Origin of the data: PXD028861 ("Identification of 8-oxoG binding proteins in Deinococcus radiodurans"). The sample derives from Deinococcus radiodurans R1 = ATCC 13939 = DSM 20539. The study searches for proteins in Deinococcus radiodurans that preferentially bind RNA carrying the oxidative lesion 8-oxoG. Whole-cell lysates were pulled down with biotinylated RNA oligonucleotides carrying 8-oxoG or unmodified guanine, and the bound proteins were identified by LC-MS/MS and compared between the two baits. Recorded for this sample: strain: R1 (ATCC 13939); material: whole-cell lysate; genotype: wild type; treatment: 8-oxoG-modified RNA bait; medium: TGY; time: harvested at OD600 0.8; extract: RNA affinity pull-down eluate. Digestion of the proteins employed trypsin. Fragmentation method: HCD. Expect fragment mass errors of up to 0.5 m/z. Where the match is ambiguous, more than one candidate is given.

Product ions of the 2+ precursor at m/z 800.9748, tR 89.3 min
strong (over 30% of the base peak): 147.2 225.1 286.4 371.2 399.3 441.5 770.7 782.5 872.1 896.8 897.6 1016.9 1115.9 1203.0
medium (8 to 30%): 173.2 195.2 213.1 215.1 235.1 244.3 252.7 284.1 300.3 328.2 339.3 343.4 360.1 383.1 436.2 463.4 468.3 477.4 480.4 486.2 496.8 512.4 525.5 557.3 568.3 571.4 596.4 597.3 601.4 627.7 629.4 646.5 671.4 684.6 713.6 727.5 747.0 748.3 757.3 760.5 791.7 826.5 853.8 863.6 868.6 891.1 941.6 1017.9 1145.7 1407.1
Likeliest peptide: ADVLSVYAGLRPLVK
Estimated probability: 0.99
Other possibilities: none
Modifications: none; Chemical formula: C74H125N19O20; Theoretical neutral mass: 1599.9348 Da; Mass error: +0.1 ppm; Protein: Glycerol-3-phosphate dehydrogenase (DR_1019, Q9RVK8); Protein positions: 331-345; Protein's organism: Deinococcus radiodurans; Measured neutral mass: 1599.935 Da; Residues whose order the peaks leave open: A1-V3, G9-R11, P12-V14
Peak labels:
y1: 147.2
b3: 286.4
b4: 399.3
b5-18: 468.3
b5: 486.2
y7: 782.5
y8: 853.8
y9: 1016.9
y9+i: 1017.9
y10: 1115.9
b11: 1145.7
y11: 1203.0